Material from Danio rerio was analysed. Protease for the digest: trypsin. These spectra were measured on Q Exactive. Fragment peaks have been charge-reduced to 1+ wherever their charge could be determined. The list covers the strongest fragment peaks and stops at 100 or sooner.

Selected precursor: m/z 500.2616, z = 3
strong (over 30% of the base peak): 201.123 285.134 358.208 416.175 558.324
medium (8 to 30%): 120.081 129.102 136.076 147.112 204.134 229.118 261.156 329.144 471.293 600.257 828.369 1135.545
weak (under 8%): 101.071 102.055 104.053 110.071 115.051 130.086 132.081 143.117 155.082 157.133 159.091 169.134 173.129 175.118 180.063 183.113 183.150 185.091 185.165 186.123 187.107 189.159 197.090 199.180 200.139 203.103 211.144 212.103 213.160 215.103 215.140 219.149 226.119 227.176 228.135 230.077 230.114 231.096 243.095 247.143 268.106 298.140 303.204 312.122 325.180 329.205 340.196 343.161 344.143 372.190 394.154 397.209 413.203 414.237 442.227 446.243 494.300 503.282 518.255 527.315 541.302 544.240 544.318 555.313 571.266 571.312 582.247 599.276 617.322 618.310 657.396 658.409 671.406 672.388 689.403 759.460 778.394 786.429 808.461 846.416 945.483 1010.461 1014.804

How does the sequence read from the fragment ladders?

The precursor, m/z 500.2616 with charge state 3+, has neutral mass 1497.763 Da.

y ladder (C-terminus first), start = water + proton (19.018):
y1 147.112: +128.094 = K
y2 204.134: +57.022 = G
y3 261.156: +57.022 = G
y4 358.208: +97.052 = P
y5 471.293: +113.085 = L/I
y6 558.324: +87.031 = S
y7 671.406: +113.082 = L/I
y8 786.429: +115.023 = D
Gap between the last y ion and the whole peptide (MH+): 712.34 = unidentified residues

b ions: N-terminus first, starting mass one proton (1.007):
b2 285.134: +284.127 = a gap that may be F + H (this step gives no order)
b3 416.175: +131.041 = M
b5 600.257: +184.082 = a gap that may be P + S (this step gives no order)
b7 828.369: +228.112 = a gap that may be D + L/I, or E + V, or M + P (this step gives no order)

Across the two ladders, b 600.257 to the complement of y 786.429: 113.09 = L/I

Together the steps give <gap 284.127>M<gap 184.082>LDLSLPGGK, with each open stretch written as its mass. Any L could be I.

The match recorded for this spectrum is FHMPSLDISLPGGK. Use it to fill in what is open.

Gap 284.127 -> FH (284.127)
Gap 184.082 -> PS (184.085)
Calculated mass 1497.765 Da; observed 1497.763 Da.

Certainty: 99%
Peaks accounted for: 358.208 [y4] | 416.175 [b3] | 558.324 [y6] | 285.134 [b2] | 201.123 [int SL] | 828.369 [b7] | 120.081 [immonium F] | 261.156 [y3] | 129.102 [y1-H2O] | 229.118 [int LD] | 147.112 [y1] | 600.257 [b5] | 204.134 [y2] | 471.293 [y5] | 173.129 [int SL-CO] | 110.071 [immonium H] | 413.203 [int PSLD] | 671.406 [y7] | 104.053 [immonium M] | 582.247 [b5-H2O] | 786.429 [y8] | 130.086 [y1-NH3] | 212.103 [int PGG] | 183.113 [int SL-H2O] | 340.196 [y4-H2O] | 155.082 [int PG] | 186.123 [y2-H2O] | 541.302 [y6-NH3] | 187.107 [y2-NH3] | 211.144 [int LP] | 115.051 [int GG] | 185.091 [int PS] | 183.150 [int LP-CO]